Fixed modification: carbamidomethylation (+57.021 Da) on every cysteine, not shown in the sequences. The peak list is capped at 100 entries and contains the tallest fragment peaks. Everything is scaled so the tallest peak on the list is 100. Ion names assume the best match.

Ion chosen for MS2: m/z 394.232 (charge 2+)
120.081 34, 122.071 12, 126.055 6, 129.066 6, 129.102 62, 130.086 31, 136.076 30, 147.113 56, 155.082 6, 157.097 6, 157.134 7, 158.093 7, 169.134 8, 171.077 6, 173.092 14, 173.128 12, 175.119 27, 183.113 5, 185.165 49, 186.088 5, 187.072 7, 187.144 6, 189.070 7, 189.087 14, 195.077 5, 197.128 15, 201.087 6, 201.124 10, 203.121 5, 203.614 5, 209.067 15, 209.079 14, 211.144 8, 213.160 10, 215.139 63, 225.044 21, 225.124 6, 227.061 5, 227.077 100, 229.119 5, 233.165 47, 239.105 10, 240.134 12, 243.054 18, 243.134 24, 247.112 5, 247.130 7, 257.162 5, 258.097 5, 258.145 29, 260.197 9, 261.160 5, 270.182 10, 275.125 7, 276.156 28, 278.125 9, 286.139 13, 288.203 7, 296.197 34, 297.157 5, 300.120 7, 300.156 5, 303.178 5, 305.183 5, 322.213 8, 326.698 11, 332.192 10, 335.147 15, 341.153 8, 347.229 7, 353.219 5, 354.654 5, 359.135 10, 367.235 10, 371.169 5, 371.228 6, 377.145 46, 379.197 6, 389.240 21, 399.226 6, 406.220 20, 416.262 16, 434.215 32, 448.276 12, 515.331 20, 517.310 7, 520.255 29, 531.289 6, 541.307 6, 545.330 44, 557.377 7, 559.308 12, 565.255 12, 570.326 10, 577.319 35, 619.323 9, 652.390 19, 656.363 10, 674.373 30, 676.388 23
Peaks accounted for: y1 = 147.113, y2 = 276.156, y3 = 389.240, y5 = 545.330, y6 = 674.373, b2 = 243.134, b3 = 300.156, b4 = 399.226, y1-H2O = 129.102, y1-NH3 = 130.086, y2-H2O = 258.145, y3-H2O = 371.228, y6-H2O = 656.363, b2-H2O = 225.124, a2 = 215.139, int. GVI = 270.182, int. EGV = 286.139
Top candidate: LEGVIEK, secure, 98%
Modifications: none | Monoisotopic mass: 786.4487 Da | Explained intensity: 28% | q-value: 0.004 | Protein: Receptor-interacting serine/threonine-protein kinase 3 (RIPK3, Q9Y572) | Taxon: Homo sapiens | Order not fixed by the main ion series: none

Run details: This one is from Homo sapiens. Sample details: strain: MOLM-14; material: cells; genotype: NRAS G12C; extract: multiplexed kinase inhibitor bead enrichment. The digesting enzyme was trypsin. Fragmentation by HCD; spectra measured on Q Exactive HF.